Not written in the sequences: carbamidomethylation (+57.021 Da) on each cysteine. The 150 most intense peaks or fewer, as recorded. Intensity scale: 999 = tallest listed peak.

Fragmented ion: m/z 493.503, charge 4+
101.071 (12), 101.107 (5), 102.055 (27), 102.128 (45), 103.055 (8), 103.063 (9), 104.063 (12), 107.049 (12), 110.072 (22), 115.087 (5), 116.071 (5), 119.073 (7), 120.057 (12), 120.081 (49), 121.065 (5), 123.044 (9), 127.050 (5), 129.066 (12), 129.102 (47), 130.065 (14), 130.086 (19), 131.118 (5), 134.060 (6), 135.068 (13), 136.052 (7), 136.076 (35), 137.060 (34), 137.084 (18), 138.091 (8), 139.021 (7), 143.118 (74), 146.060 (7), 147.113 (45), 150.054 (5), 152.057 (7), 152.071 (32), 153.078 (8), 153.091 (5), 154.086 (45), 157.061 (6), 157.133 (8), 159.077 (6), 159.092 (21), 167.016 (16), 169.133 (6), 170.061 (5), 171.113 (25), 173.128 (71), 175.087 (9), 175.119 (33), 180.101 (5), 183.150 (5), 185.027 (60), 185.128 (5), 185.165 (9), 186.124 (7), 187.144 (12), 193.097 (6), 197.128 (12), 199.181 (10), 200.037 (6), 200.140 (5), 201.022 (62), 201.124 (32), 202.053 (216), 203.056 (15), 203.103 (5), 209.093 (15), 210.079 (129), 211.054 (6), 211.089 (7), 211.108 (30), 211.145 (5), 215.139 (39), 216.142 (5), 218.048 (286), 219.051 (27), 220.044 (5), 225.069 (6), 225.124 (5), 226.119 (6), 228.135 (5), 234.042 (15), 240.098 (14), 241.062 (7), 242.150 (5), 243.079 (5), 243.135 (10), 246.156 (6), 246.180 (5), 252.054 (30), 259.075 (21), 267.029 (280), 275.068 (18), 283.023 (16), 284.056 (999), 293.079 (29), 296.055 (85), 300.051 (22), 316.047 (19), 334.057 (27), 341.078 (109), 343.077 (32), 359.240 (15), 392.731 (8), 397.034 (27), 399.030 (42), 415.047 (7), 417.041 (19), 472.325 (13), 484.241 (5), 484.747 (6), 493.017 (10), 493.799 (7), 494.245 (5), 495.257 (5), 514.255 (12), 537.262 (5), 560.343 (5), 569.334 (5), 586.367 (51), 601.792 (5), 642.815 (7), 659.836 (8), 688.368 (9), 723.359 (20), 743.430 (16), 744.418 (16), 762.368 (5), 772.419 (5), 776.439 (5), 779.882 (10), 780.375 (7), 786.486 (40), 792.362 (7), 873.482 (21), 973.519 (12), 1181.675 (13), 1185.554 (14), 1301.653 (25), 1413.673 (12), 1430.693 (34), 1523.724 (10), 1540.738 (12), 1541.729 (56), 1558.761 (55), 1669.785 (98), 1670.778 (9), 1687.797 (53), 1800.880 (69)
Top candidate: GLLEQEVNDREVERER
Reliability: 0.90
Explained intensity: 14%
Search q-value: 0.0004
Protein: Troponin I type 2a (Skeletal, fast), tandem duplicate 1 isoform X1 (tnni2a.1, A0AC58IV62)
Protein's organism: Danio rerio
Identified fragments:
101.071	immonium Q
102.055	immonium E
143.118	a2
171.113	b2
175.119	y1
601.792	y9^2
642.815	y10-17^2
688.368	y5
779.882	y12^2
973.519	y7
1185.554	y9-17
1301.653	y10
1413.673	y11-17
1430.693	y11
1540.738	y12-18
1541.729	y12-17
1558.761	y12
1669.785	y13-18
1670.778	y13-18 M+1
1687.797	y13
1800.880	y14

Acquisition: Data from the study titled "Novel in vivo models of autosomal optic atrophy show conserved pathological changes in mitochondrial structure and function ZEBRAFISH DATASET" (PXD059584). The sample material stems from Danio rerio. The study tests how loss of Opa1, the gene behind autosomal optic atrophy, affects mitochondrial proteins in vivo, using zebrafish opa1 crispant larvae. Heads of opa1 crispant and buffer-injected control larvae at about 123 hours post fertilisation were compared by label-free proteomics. Sample conditions: material: larval heads. The protease here was trypsin. Note that the instrument was Q Exactive. Note that fragments of known charge are reported as if singly charged.